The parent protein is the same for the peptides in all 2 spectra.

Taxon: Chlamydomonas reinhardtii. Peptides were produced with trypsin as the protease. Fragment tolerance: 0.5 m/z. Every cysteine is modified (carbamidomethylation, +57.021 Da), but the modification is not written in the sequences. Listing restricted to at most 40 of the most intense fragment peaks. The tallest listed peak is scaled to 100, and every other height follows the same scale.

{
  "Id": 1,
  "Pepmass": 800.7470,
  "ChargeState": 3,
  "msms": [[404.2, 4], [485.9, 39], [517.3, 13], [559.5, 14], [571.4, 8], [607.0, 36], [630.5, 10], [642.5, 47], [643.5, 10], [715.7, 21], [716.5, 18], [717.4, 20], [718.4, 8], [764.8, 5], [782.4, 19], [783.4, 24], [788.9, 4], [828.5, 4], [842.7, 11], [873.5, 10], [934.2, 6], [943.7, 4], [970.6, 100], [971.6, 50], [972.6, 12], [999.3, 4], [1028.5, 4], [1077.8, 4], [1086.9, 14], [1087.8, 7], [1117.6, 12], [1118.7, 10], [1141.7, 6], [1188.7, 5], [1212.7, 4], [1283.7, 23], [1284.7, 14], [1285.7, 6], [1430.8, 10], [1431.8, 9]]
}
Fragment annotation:
404.2	y3 +NDR
517.3	y4 +I
717.4	y6 +SI
873.5	y8 +GV
970.6	y9 +P
485.9	y9^2
1117.6	y10 +F
559.5	y10^2
1188.7	y11 +A
1086.9	y21^2
828.5	b8
1028.5	b10 +EA
1141.7	b11 +L
571.4	b11^2
1212.7	b12 +A
607.0	b12^2
1283.7	b13 +A
642.5	b13^2
1430.8	b14 +F
715.7	b14^2
764.8	b15^2 +P
842.7	b17^2 +GV
999.3	b20^2 +SII
1077.8	y21-H2O^2
630.5	y5 or y12^2
718.4	y6+i
971.6	y9+i
1118.7	y10+i
1284.7	b13+i
1431.8	b14+i
Rank 1: DISEAQALEALAAFPGVSIINDR 0.99

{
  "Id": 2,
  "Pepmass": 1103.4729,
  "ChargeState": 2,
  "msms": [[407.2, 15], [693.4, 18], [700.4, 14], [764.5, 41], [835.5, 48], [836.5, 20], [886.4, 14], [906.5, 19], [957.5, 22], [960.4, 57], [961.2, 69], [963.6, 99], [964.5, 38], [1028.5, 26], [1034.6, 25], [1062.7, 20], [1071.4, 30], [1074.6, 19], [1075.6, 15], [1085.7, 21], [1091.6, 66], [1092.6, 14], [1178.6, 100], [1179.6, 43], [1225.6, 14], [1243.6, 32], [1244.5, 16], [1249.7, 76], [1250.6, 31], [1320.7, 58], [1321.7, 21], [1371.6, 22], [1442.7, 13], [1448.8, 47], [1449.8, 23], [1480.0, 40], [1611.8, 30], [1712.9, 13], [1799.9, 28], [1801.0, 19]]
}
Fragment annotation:
693.4	y5
764.5	y6 +A
835.5	y7 +A
906.5	y8 +A
963.6	y9 +G
1034.6	y10 +A
1091.6	y11 +G
1178.6	y12 +S
1249.7	y13 +A
1320.7	y14 +A
1448.8	y15 +Q
1611.8	y16 +Y
1712.9	y17 +T
1799.9	y18 +S
407.2	b3 +M(ox)CV
886.4	b7
957.5	b8 +A
1028.5	b9 +A
1243.6	b12 +SGA
1371.6	b14 +GA
1442.7	b15 +A
1074.6	y11-NH3
1225.6	b12-H2O
836.5	y7+i
964.5	y9+i
1075.6	y11-NH3+i
1092.6	y11+i
1179.6	y12+i
1244.5	b12+i
1250.6	y13+i
1321.7	y14+i
1449.8	y15+i
1801.0	y18+i
Rank 1: M(ox)CVSTYQAASGAGAAAM(ox)EELR 0.99

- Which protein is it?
  aspartate-semialdehyde dehydrogenase (CHLRE_09g389689v5, A8J173).

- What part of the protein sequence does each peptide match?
  MCVSTYQAASGAGAAAMEELR (185-205), DISEAQALEALAAFPGVSIINDR (289-311).

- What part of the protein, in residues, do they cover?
  They cover 12% of the protein, 44 of its 370 residues.